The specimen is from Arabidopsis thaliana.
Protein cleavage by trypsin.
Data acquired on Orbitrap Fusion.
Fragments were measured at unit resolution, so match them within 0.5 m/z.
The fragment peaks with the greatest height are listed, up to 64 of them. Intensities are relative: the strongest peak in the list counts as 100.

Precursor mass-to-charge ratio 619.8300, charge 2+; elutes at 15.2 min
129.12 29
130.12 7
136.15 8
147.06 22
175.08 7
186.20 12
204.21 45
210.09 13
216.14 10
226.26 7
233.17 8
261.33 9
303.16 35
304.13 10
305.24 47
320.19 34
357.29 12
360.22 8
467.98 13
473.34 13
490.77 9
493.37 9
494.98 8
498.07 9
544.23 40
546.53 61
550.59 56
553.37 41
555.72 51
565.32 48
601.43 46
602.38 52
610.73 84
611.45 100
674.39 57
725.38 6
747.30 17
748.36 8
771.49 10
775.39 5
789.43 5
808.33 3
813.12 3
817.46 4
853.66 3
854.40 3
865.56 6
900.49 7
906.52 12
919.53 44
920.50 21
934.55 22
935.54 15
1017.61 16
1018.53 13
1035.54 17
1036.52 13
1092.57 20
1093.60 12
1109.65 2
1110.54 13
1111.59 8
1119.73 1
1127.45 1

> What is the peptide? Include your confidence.
YRPKEPYTGK
Assignment confidence: 0.99
Runners-up: none found

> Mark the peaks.
y1-18 = 129.12 | y1 = 147.06 | y2-18 = 186.20 | y2 = 204.21 | b2-17 = 303.16 | y3 = 305.24 | b2 = 320.19 | b7^2 = 467.98 | y5 = 565.32 | precursor-18^2 = 610.73 | b5 = 674.39 | b6 = 771.49 | a7 = 906.52 | y8 = 919.53 | y8 M+1 = 920.50 | b7 = 934.55 | b7 M+1 = 935.54 | b8-18 = 1017.61 | b8 = 1035.54 | b8 M+1 = 1036.52 | b9 = 1092.57 | b9 M+1 = 1093.60

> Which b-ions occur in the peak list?
b2, b5, b6, b7, b8 and b9.